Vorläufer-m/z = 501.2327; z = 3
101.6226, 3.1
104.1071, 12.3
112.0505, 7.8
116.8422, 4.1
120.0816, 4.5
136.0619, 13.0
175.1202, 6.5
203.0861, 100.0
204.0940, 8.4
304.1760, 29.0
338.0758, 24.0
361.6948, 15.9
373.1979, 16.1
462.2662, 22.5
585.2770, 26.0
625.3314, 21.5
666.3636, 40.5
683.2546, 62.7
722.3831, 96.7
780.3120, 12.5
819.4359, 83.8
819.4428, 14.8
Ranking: {"RFS[Phospho]PDPPYSSIR": 0.99}
Chemical formula: C64H97N18O22P
Mass error: +0.0 ppm
Bonds covered: 6 of 11
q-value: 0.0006
Precursor neutral mass: 1500.676 Da
Fragment assignments:
101.6226, 3.1 unassigned
104.1071, 12.3 unassigned
112.0505, 7.8 unassigned
116.8422, 4.1 unassigned
120.0816, 4.5 Imm-F
136.0619, 13.0 unassigned
175.1202, 6.5 y1
203.0861, 100.0 unassigned
204.0940, 8.4 unassigned
304.1760, 29.0 b2
338.0758, 24.0 unassigned
361.6948, 15.9 y6²⁺
373.1979, 16.1 b3-H3PO4
462.2662, 22.5 y4
585.2770, 26.0 b5-H3PO4
625.3314, 21.5 y5
666.3636, 40.5 unassigned
683.2546, 62.7 b5
722.3831, 96.7 y6
780.3120, 12.5 b6
819.4359, 83.8 y7
819.4428, 14.8 unassigned

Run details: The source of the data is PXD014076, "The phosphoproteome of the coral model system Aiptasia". The sample material stems from Exaiptasia diaphana. Conditions of this sample: material: whole anemones; extract: TiO2 phosphopeptide enrichment after high pH fractionation. The proteins underwent trypsin digestion. Peaks come from MaxQuant's processed lists, in which most multiply charged fragments are given as 1+.